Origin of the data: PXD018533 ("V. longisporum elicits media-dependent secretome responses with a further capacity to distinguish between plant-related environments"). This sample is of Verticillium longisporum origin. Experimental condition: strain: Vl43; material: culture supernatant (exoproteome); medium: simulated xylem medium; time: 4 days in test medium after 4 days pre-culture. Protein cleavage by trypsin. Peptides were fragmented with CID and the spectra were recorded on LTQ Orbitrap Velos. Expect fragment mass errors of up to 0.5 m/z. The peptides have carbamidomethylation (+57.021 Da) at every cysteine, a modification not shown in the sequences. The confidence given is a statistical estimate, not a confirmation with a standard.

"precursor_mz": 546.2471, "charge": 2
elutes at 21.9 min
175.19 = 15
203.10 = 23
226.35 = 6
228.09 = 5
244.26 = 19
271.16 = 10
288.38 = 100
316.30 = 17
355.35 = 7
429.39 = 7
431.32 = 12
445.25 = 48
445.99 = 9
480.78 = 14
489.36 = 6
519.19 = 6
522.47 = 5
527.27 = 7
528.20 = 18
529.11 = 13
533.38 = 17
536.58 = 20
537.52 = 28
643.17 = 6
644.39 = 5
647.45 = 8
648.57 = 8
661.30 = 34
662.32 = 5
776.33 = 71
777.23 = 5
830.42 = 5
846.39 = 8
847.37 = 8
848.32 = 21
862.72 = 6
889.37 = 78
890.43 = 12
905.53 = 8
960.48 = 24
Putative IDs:
1. MALDQCEPK	99%
Calculated monoisotopic mass: 1090.4787 Da; Intensity explained: 78%; Backbone bonds with an ion: 6 of 8; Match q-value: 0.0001; Observed mass: 1090.480 Da; Order not shown by the fragments: C6-E7, P8-K9
Ion assignments: 175.19 = a2; 203.10 = b2; 244.26 = y2; 288.38 = a3; 316.30 = b3; 355.35 = y3-H2O; 431.32 = b4; 445.25 = y7(2+); 480.78 = y8(2+); 533.38 = y4; 537.52 = p-H2O(2+); 643.17 = y5-H2O; 661.30 = y5; 662.32 = y5 13C; 776.33 = y6; 777.23 = y6 13C; 830.42 = b7-H2O; 848.32 = b7; 889.37 = y7; 890.43 = y7 13C; 960.48 = y8